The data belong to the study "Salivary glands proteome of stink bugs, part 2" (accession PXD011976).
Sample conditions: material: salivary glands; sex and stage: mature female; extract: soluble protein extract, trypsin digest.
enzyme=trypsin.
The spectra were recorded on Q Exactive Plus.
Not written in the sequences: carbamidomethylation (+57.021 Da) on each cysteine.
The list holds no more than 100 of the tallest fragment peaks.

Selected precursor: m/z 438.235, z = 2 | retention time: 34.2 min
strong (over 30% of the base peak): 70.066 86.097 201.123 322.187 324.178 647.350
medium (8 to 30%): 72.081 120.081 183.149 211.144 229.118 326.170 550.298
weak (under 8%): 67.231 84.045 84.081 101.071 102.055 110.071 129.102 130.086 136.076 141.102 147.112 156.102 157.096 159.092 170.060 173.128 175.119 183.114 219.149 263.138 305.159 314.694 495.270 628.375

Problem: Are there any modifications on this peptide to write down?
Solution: No modification to report.

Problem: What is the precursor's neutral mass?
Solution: First m/z − 1.00728, then × 2: 874.455 Da.

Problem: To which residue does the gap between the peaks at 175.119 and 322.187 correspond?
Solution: Between the peaks lies a gap of 147.068, matching phenylalanine (F), for which the residue mass is 147.068.

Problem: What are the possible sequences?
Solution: DIPIDFR
Posterior probability: 85%
Close rivals: other, probability 15%

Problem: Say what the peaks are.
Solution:
| m/z | ion |
|---|---|
| 70.066 | Imm-P |
| 86.097 | Imm-L/I |
| 120.081 | Imm-F |
| 175.119 | y1 |
| 183.149 | IP-CO internal |
| 201.123 | a2 |
| 211.144 | IP internal |
| 229.118 | b2 |
| 305.159 | y2-NH3 |
| 322.187 | y2 |
| 324.178 | y5^2 |
| 326.170 | b3 |
| 550.298 | y4 |
| 647.350 | y5 |

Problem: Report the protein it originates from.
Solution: FAD-binding PCMH-type domain-containing protein (NEZAVI_LOCUS10614, A0A9P0MR63), residues 1204 to 1210 (not unique: other genes encoding it, 4).